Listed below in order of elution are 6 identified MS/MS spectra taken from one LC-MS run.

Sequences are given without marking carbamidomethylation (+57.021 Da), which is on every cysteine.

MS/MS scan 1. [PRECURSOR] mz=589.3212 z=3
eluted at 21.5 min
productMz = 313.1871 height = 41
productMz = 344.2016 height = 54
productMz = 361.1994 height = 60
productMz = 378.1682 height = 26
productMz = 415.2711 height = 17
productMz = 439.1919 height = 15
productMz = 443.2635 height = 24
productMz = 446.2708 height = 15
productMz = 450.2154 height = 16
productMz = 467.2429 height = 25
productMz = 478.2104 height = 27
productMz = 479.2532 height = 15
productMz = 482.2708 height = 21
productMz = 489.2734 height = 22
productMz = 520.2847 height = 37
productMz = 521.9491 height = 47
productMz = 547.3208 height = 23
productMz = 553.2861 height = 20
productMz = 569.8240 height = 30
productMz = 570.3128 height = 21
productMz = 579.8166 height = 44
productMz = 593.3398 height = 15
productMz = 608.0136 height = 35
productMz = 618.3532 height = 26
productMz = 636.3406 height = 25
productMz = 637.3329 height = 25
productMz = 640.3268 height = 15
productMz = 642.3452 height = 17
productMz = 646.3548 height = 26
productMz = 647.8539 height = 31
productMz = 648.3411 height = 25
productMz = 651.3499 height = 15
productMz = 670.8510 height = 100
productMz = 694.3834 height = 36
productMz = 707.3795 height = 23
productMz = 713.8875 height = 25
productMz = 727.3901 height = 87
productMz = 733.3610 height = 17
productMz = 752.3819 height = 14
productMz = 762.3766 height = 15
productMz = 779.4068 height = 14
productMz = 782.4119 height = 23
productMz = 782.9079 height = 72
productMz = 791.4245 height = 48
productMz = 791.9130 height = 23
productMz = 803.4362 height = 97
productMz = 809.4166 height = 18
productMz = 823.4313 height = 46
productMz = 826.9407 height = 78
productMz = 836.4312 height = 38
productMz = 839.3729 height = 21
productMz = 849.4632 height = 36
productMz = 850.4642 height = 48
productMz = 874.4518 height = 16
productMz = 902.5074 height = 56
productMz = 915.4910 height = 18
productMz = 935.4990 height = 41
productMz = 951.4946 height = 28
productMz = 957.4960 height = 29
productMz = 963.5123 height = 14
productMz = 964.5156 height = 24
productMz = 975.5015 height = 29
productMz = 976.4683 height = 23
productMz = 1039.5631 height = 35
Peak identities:
b3: 313.1871
internal-SDVH: 439.1919
y4: 446.2708
b9^2: 482.2708
y10^2: 520.2847
y5: 547.3208
y11^2: 569.8240
y6: 618.3532
y13^2: 670.8510
b7: 727.3901
y15-18^2: 782.4119
y15-17^2: 782.9079
y15^2: 791.4245
y8: 803.4362
y16^2: 826.9407
y9: 902.5074
b9: 963.5123
y10: 1039.5631
ID: IAQLSDVHVGQATSALR (near certain)
Modified residues: none
Calculated mass: 1764.9482 Da
Error: -3.7 ppm
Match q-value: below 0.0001
Source protein: Ser/Thr protein phosphatase family protein (MXAN_6972, Q1CWY6)

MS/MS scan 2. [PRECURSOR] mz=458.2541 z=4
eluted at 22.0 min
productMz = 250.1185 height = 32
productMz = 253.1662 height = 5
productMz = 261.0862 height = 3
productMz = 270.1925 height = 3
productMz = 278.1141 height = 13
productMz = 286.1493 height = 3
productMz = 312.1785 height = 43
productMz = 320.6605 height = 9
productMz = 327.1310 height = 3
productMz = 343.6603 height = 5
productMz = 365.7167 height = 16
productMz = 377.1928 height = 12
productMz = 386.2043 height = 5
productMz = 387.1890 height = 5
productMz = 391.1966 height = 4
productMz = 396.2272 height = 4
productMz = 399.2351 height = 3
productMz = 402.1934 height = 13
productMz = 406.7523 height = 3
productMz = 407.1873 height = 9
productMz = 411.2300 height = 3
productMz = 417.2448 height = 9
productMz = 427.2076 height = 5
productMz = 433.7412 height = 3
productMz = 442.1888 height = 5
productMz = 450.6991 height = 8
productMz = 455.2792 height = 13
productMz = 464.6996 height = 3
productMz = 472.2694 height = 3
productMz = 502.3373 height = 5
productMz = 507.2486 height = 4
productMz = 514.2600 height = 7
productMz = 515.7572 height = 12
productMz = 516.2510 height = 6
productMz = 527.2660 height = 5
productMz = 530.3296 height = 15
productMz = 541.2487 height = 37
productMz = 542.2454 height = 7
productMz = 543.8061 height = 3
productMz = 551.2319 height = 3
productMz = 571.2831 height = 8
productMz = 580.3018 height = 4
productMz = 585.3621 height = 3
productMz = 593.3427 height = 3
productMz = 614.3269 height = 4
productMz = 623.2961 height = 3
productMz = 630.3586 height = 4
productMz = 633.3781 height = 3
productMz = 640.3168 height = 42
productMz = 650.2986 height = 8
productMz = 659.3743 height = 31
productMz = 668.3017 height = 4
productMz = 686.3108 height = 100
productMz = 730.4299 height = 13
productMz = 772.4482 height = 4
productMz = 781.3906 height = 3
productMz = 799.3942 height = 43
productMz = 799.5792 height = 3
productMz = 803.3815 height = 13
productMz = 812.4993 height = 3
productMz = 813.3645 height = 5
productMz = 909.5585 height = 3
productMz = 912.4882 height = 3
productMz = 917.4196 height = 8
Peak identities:
b4: 396.2272
y7^2: 406.7523
y8^2: 455.2792
b5: 527.2660
y7: 812.4993
y8: 909.5585
ID: VPAQMPPEAPPELVAKR (very likely)
Modified residues: none
Calculated mass: 1828.9869 Da
Error: +0.2 ppm
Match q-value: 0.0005
Source protein: Uncharacterized protein (MXAN_2454, Q1D9J9)
Apparently also in the isolation window: LREDGDLLNYVNDHR [z=4] - b2 270.1925, y2 312.1785, b3 399.2351, y3 427.2076, b4 514.2600, y4 541.2487, b5 571.2831, y5 640.3168, b6 686.3108, b7 799.3942, y6 803.3815, y7 917.4196

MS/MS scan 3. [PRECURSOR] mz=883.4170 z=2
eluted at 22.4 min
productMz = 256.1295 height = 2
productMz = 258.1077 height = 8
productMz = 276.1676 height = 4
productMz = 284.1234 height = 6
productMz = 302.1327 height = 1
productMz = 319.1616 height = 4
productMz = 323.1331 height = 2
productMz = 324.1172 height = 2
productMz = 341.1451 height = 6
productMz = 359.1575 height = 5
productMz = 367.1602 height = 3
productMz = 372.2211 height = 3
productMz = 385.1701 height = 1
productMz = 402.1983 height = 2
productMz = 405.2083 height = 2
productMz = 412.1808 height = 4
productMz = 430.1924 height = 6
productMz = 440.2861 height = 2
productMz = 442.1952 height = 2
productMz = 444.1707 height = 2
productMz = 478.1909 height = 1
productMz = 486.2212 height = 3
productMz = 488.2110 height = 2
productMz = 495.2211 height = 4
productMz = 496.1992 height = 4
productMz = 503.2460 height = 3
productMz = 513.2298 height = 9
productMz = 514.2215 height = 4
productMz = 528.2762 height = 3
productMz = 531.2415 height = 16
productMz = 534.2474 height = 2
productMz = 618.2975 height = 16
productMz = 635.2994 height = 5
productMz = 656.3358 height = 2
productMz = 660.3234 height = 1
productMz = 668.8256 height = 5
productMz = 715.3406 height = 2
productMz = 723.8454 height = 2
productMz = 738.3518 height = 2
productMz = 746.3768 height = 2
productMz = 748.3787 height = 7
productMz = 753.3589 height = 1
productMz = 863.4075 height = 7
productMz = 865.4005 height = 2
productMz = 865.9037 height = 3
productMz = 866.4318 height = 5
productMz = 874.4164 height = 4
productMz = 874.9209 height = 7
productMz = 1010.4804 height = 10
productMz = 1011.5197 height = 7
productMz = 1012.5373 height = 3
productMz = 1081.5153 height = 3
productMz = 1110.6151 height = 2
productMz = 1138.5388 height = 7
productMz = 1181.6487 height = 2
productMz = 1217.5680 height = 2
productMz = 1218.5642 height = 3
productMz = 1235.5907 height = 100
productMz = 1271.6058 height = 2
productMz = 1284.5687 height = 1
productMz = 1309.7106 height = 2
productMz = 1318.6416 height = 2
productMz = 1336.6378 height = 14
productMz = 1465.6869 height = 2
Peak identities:
internal-TPG: 256.1295
internal-EQ: 258.1077
y2: 276.1676
b3-18: 284.1234
b3: 302.1327
internal-TEQ-18: 341.1451
internal-TEQ: 359.1575
a4: 402.1983
y3: 405.2083
b4-18: 412.1808
b4: 430.1924
internal-PGAFD: 488.2110
a5: 503.2460
b5-18: 513.2298
b5: 531.2415
y4: 534.2474
y11^2: 618.2975
y5: 635.2994
y12^2: 668.8256
y13-18^2: 723.8454
y6: 748.3787
y7: 863.4075
precursor-18^2: 874.4164
precursor-18^2 iso1: 874.9209
y8: 1010.4804
y9: 1081.5153
y10: 1138.5388
y11-18: 1217.5680
y11-17: 1218.5642
y11: 1235.5907
y12: 1336.6378
ID: ATEQTPGAFDLTEETR (near certain)
Modified residues: none
Calculated mass: 1764.8166 Da
Error: +1.6 ppm
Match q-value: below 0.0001

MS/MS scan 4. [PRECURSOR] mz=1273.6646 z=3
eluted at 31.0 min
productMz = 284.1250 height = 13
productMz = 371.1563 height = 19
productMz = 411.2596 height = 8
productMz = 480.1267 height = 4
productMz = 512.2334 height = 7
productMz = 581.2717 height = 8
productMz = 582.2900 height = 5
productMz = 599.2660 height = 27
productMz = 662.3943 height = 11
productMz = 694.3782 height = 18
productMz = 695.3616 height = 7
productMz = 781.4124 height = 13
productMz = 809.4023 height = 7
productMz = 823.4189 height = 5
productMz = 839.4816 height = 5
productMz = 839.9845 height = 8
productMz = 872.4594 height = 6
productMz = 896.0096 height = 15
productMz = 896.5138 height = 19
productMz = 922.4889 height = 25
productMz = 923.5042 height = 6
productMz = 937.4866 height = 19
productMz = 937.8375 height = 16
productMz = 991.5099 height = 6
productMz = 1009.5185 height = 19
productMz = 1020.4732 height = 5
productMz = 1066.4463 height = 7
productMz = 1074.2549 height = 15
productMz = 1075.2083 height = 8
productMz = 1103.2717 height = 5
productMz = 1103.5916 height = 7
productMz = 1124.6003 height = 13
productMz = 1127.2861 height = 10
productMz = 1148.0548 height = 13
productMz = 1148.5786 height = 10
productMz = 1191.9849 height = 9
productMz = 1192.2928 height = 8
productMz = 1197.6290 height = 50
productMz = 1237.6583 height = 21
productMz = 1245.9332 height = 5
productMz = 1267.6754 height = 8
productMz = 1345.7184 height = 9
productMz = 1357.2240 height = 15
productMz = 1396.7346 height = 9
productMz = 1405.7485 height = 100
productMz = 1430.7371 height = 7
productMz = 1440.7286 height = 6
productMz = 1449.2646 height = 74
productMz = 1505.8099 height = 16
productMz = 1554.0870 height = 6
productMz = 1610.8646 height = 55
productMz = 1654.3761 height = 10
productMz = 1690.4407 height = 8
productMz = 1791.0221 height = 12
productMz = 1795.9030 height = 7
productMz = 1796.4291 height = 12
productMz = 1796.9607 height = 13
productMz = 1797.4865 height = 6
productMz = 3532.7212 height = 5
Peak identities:
internal-PDA: 284.1250
internal-PDAS: 371.1563
internal-SPLI: 411.2596
b5: 512.2334
b6: 599.2660
y11^2: 662.3943
a8: 781.4124
b8: 809.4023
y14^2: 839.4816
y14^2 iso1: 839.9845
y7: 872.4594
y15^2: 896.0096
y15^2 iso1: 896.5138
b9: 922.4889
b10-18: 991.5099
b10: 1009.5185
y20^2: 1124.6003
y34^3: 1197.6290
y22^2: 1237.6583
precursor-18^3: 1267.6754
b14: 1345.7184
y25^2: 1357.2240
y26-18^2: 1396.7346
y26^2: 1405.7485
y27-17^2: 1440.7286
y27^2: 1449.2646
y28^2: 1505.8099
y30^2: 1610.8646
y31^2: 1654.3761
y15: 1791.0221
y34^2: 1795.9030
ID: VEPDASPLISPPAAPEPSASDLPQEPLLKPLSDRER (very likely)
Modified residues: none
Calculated mass: 3817.9738 Da
Error: -0.5 ppm
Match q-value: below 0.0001
Source protein: DNA-binding response regulator, LuxR family (MXAN_4072, Q1D523)

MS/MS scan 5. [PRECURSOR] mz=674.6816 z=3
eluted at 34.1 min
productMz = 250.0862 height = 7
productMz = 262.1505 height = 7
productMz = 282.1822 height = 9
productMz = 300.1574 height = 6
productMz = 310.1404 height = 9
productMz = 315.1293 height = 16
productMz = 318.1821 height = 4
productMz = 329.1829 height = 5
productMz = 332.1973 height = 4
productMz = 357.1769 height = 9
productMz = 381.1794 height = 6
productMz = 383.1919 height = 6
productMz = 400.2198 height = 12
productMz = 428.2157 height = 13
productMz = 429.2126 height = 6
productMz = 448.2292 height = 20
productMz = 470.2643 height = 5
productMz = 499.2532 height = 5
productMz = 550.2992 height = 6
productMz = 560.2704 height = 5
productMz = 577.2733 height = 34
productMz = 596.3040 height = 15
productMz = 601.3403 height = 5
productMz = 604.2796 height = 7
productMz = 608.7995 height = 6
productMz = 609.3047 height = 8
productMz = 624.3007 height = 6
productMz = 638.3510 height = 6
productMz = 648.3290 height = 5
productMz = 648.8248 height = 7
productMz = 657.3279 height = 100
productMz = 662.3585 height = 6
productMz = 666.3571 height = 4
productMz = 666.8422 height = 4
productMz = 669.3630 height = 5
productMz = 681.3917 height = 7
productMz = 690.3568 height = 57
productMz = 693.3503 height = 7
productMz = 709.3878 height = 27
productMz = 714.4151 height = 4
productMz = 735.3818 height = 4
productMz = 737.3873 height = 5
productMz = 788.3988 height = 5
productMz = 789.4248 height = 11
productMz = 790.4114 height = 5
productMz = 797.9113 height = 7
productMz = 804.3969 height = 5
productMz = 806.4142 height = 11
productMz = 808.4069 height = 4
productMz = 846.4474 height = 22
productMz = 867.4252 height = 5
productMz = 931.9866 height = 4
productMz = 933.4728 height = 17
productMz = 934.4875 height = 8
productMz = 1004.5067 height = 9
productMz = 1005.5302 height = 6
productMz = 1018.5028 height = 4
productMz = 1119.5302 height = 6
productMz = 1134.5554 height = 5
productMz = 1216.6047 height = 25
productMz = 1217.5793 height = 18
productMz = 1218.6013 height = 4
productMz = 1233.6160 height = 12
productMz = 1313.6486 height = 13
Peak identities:
y2: 262.1505
internal-PIA: 282.1822
internal-PPD: 310.1404
b4: 315.1293
internal-AGDL: 357.1769
internal-APPD: 381.1794
internal-GDLP: 383.1919
a5: 400.2198
b5: 428.2157
internal-LEW: 429.2126
y3: 448.2292
y10^2: 560.2704
y4: 577.2733
y11^2: 608.7995
y11^2 iso1: 609.3047
b7: 638.3510
y12-18^2: 648.3290
y12-18^2 iso1: 648.8248
y12^2: 657.3279
a8: 681.3917
y5: 690.3568
b8: 709.3878
y6: 789.4248
y15^2: 797.9113
y7: 846.4474
y8: 933.4728
y9: 1004.5067
y10: 1119.5302
y11: 1216.6047
b14: 1233.6160
y12: 1313.6486
ID: AAGDLPIAPPDASGVLEWSR (near certain)
Modified residues: none
Calculated mass: 2021.0218 Da
Error: +0.6 ppm
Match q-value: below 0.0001
Source protein: Kinesin (MXAN_3009, Q1D805)

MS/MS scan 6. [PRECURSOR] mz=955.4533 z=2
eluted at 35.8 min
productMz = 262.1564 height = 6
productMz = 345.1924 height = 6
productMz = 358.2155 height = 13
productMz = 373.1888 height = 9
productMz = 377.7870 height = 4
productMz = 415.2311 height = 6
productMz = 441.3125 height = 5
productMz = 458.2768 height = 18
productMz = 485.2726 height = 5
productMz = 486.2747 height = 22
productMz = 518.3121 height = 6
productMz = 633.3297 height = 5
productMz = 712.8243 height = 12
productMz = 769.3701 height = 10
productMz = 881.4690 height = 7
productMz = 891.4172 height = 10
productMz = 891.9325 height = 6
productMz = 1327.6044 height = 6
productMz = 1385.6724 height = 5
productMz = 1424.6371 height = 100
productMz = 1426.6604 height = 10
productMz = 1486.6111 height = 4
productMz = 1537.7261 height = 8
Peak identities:
a4: 345.1924
internal-PFL: 358.2155
b4: 373.1888
a5: 458.2768
b5: 486.2747
y4: 518.3121
y5: 633.3297
y12^2: 712.8243
y13^2: 769.3701
y7: 881.4690
y15^2: 891.4172
y11: 1327.6044
y12: 1424.6371
y13: 1537.7261
ID: GAPFLPSDEDTFDVMLR (very likely)
Modified residues: none
Calculated mass: 1908.8928 Da
Error: -0.4 ppm
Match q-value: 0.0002
Source protein: Maltokinase (MXAN_3683, Q1D653)

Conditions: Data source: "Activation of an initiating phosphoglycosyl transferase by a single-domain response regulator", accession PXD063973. This one is from Myxococcus xanthus DK 1622. Digestion of the proteins employed trypsin. Run on Orbitrap Exploris 480, fragmented with HCD.